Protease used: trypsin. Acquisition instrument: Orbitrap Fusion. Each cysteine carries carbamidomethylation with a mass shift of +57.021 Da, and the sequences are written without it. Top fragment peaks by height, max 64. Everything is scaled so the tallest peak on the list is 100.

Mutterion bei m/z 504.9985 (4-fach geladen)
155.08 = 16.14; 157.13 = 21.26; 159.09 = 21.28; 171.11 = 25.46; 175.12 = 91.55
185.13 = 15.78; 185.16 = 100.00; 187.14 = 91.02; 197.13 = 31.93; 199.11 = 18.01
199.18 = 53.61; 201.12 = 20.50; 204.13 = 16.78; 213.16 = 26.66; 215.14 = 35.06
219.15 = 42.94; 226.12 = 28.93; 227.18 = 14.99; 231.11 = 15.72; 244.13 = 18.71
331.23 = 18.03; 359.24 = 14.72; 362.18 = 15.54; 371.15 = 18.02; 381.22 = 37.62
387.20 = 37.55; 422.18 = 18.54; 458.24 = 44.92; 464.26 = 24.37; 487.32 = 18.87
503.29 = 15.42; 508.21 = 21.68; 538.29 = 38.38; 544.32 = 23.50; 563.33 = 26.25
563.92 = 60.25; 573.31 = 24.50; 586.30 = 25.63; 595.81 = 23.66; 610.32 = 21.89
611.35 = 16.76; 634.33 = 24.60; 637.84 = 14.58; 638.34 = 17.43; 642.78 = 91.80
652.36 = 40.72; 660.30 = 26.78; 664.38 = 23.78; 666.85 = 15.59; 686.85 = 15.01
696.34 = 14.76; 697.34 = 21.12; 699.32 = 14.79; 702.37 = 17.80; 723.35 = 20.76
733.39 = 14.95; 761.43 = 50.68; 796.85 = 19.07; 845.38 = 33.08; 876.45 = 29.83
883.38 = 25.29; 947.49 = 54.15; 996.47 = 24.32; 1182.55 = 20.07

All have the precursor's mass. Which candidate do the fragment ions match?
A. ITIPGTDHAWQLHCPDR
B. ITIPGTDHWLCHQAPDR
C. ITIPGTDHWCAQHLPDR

Choose B, ITIPGTDHWLCHQAPDR. Matched b and y ions by option: 8 for A, 14 for B and 9 for C.

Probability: 0.99
Marked peaks: 159.09 -> immonium W, 175.12 -> y1, 187.14 -> a2, 197.13 -> b2-H2O, 215.14 -> b2, 362.18 -> y6 2+, 371.15 -> internal PGTD, 387.20 -> y3, 458.24 -> y4, 508.21 -> internal PGTDH, 563.92 -> y14 3+, 586.30 -> y5, 660.30 -> y10 2+, 723.35 -> y6, 796.85 -> y13 2+, 845.38 -> y14 2+, 883.38 -> y7, 996.47 -> y8, 1182.55 -> y9
Probable second peptide in the scan: VILDKAEEMGVALK/3 at m/z 505.95, with 213.16 -> b2, 331.23 -> y3, 487.32 -> y5, 876.45 -> y8, 947.49 -> y9